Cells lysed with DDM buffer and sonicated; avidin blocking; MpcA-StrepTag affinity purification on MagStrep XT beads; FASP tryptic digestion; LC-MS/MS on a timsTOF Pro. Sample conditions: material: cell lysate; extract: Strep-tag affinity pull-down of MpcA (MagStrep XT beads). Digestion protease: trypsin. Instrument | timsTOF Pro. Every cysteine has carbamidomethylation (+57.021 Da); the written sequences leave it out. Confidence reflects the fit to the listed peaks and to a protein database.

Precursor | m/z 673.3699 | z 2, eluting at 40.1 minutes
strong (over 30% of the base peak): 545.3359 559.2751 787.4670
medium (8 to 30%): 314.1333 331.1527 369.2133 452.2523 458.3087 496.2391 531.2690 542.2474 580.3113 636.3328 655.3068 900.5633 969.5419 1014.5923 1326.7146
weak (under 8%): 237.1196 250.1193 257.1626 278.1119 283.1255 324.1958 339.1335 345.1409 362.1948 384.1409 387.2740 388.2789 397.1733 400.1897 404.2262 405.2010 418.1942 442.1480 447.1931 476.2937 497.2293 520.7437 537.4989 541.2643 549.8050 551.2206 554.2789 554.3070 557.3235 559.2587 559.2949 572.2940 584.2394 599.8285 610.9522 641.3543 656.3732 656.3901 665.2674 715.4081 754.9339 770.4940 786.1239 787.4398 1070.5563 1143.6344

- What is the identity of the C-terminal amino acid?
  R, arginine.

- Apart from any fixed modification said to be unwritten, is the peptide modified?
  No, none to report.

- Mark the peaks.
  387.2740 y3, 458.3087 y4, 545.3359 y5, 787.4670 y7, 900.5633 y8, 1014.5923 y9, 1143.6344 y10, 559.2751 b5, 257.1626 y2-NH3, 656.3732 y6-H2O, 314.1333 b3-H2O, 541.2643 b5-H2O, 542.2474 b5-NH3, 345.1409 int TEN

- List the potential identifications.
  TTENLLESALVR
How sure: firm

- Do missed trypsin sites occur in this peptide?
  None.

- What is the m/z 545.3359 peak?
  The ion y5 accounts for m/z 545.3359: the last 5 residues (SALVR), charge 1+.

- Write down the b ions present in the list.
  b5.